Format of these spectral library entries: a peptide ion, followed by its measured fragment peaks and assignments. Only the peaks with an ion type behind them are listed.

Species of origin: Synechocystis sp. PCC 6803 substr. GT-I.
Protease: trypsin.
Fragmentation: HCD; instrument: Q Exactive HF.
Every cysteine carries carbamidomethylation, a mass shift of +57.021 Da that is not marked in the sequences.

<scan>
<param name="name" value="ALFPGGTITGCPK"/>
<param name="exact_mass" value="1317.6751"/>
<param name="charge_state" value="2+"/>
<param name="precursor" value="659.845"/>
<x>120.081 147.113 155.081 157.134 159.077 185.129 212.103 217.134 244.166 245.129 313.150 329.182 332.197 426.236 461.218 485.245 494.250 562.266 567.785 675.351 776.399 833.419 890.440 987.493 1134.565</x>
<int>878 56 85 268 45 410 245 40 137 44 53 122 55 44 93 130 999 186 246 103 54 133 371 718 42</int>
<ion>"imm. F" "y1" "int PG" "a2" "int GT" "b2" "int PGG" "int FP-CO" "y2" "int FP" "int PGGT" "int GGTI" "b3" "int PGGTI" "y4" "y10-H2O++" "y10++" "y5" "y11++" "y6" "y7" "y8" "y9" "y10" "y11"</ion>
</scan>
Confidence: 98%

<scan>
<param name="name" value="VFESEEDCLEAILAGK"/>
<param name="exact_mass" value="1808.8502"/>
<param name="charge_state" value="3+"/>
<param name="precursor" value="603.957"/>
<x>129.102 130.087 133.043 147.113 157.134 185.128 186.124 199.072 201.087 204.135 215.139 217.082 219.149 243.134 247.144 275.171 276.065 277.119 298.213 314.170 328.114 346.124 376.186 388.255 427.257 445.206 461.151 463.220 501.339 564.266 572.377 574.252 592.262 683.408 701.420 703.293 721.307 814.504 836.331 974.534 978.353 996.359 1089.552</x>
<int>131 54 277 66 93 94 79 74 50 446 105 134 494 104 317 668 71 106 74 150 108 53 132 579 81 54 64 72 260 56 757 98 121 141 999 52 140 307 172 64 79 138 62</int>
<ion>"y1-H2O" "y1-NH3" "imm. C(cam)" "y1" "int AI-CO" "int AI" "y2-H2O" "int ES-H2O" "int EA" "y2" "int LE-CO" "int ES" "a2" "int LE" "b2" "y3" "int DC" "int FE" "int AIL" "int LEA" "int ESE-H2O" "int ESE" "b3" "y4" "int LEAI" "b4-H2O" "int SEED" "b4" "y5" "a5" "y6" "b5-H2O" "b5" "y7-H2O" "y7" "b6-H2O" "b6" "y8" "b7" "y9" "b8-H2O" "b8" "y10"</ion>
</scan>
Confidence: 99%

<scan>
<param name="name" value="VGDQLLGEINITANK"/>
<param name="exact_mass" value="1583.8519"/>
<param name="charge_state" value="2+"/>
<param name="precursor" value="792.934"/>
<x>129.102 147.113 157.097 171.113 227.175 228.134 242.150 244.093 261.156 272.124 301.115 332.193 355.234 357.177 372.187 383.157 400.183 414.200 433.240 485.272 495.256 496.238 513.267 546.327 598.356 626.350 660.367 743.396 773.454 812.409 902.495 942.494 959.515 1055.576 1072.600 1185.684</x>
<int>115 62 47 117 48 51 52 177 147 149 243 137 46 87 57 45 242 238 357 157 63 68 230 92 53 89 163 270 130 46 103 50 999 45 660 213</int>
<ion>"a2" "y1" "b2" "int LG" "int LL" "int IN" "int QL" "int DQ" "y2" "b3" "int GDQ" "y3" "int QLL" "int DQL" "a4" "b4-NH3" "b4" "int GDQL" "y4" "a5" "b5-H2O" "b5-NH3" "b5" "y5" "a6" "b6" "y6" "y14++" "y7" "b8" "y8" "y9-NH3" "y9" "y10-NH3" "y10" "y11"</ion>
</scan>
Confidence: 99%